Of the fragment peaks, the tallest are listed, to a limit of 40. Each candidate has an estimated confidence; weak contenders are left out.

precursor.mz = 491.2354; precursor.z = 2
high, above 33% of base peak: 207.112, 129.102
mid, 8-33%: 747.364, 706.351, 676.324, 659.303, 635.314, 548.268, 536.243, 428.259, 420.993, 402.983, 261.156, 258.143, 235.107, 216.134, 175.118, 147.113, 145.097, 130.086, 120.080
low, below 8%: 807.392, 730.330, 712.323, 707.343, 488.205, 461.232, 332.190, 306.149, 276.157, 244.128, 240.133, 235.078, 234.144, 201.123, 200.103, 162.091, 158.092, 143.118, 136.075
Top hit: SFAQSEANK - 0.99
Calculated mass: 980.4563 Da; Bonds covered: 7 of 8; Neutral mass: 980.456 Da
Peak annotations: 207.112 -> a2; 129.102 -> y1-H2O; 147.113 -> y1; 747.364 -> y7; 235.107 -> b2; 120.080 -> F immonium; 548.268 -> y5; 130.086 -> y1-NH3; 261.156 -> y2; 659.303 -> y6-NH3; 676.324 -> y6; 200.103 -> internal AQ; 332.190 -> y3; 461.232 -> y4; 244.128 -> y2-NH3; 306.149 -> b3; 730.330 -> y7-NH3

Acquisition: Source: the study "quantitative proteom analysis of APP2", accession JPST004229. Sampled organism(s): Arabidopsis thaliana. The enzyme used for digestion was trypsin. The fragmentation method was HCD, and the measurements were made on Orbitrap Exploris 480.